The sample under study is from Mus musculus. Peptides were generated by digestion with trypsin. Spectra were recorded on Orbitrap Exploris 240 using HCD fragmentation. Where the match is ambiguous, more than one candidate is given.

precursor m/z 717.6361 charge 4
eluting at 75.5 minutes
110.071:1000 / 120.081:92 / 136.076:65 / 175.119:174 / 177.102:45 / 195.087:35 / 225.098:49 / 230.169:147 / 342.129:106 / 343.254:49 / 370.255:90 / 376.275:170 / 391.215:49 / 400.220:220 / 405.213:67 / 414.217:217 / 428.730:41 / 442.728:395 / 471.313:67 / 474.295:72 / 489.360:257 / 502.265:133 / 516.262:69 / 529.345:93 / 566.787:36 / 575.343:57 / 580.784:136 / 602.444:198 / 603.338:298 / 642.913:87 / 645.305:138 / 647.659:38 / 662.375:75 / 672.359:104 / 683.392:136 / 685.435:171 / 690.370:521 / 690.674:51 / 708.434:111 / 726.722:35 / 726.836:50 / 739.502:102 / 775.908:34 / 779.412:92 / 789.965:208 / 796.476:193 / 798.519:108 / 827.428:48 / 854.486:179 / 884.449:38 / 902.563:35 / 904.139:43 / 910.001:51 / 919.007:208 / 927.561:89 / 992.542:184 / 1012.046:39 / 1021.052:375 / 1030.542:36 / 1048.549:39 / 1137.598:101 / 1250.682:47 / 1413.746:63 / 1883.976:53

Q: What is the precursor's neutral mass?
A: Take the m/z, subtract 1.00728, multiply what remains by 4, and you get 2866.515 Da.

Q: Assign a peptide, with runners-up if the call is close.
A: [TMT6plex]-LMESHGFEEYMK[TMT6plex]ELGVGLALR, high, 99%

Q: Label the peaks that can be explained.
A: imm H 110.071, imm F 120.081, imm Y 136.076, y1 175.119, internal-HG 195.087, internal-SH 225.098, intact tag 230.169, b1 343.254, b5-H2O(2+) 405.213, b5(2+) 414.217, b6(2+) 442.728, b2 474.295, b7(2+) 516.262, y5 529.345, a3 575.343, b8(2+) 580.784, b3 603.338, y10(2+) 642.913, b9(2+) 645.305, b12(3+) 647.659, a4 662.375, b4-H2O 672.359, y7 685.435, b4 690.370, b13(3+) 690.674, y11(2+) 708.434, y17(3+) 726.722, b10(2+) 726.836, y12(2+) 789.965, y8 798.519, b5 827.428, y13(2+) 854.486, b6 884.449, y14-H2O(2+) 910.001, y14(2+) 919.007, y9 927.561, y15(2+) 992.542, y16-H2O(2+) 1012.046, y16(2+) 1021.052
Likely interfering peptide: [TMT6plex]-GLAPDLPEDLYHLIK[TMT6plex] (3+, m/z 718.09): y1 376.275, b3 471.313, y2 489.360, y3 602.444, b5 683.392, y4 739.502, b6 796.476, y5 902.563, b9 1137.598, b10 1250.682, b11 1413.746